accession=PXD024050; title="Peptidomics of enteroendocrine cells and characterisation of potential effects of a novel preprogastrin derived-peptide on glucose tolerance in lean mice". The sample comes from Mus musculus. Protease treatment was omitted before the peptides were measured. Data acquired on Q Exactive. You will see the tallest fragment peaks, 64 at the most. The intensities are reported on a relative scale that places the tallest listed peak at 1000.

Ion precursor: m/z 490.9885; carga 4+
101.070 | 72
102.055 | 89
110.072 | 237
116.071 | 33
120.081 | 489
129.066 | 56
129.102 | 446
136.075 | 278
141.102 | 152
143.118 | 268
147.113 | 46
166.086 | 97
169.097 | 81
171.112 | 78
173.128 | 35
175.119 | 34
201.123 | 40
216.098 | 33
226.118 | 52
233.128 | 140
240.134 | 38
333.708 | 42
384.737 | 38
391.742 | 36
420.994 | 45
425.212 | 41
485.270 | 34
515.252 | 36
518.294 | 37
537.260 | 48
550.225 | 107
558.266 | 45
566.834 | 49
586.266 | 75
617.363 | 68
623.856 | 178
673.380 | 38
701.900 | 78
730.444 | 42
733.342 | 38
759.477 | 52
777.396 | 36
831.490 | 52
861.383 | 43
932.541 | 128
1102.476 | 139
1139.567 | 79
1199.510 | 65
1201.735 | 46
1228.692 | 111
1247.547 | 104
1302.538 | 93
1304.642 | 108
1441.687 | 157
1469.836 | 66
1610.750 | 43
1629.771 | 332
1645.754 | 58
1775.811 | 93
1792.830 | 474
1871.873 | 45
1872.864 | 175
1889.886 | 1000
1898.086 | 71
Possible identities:
#1 APYSTHFQLQNHQKDF (confidence 99%)
PTMs: none
Chemical formula: C89H125N25O26
Monoisotopic mass: 1959.9228 Da
Bonds covered: 8 of 15
Species: Mus musculus
Neutral mass: 1959.925 Da
Identified fragments: 101.070 is Imm-Q; 110.072 is Imm-H; 120.081 is Imm-F; 136.075 is Imm-Y; 141.102 is a2; 166.086 is y1; 169.097 is b2; 515.252 is y8(2+); 537.260 is y4; 1139.567 is y9-H2O; 1304.642 is y10; 1441.687 is y11; 1629.771 is y13; 1775.811 is y14-NH3; 1792.830 is y14; 1871.873 is y15-H2O; 1872.864 is y15-NH3; 1889.886 is y15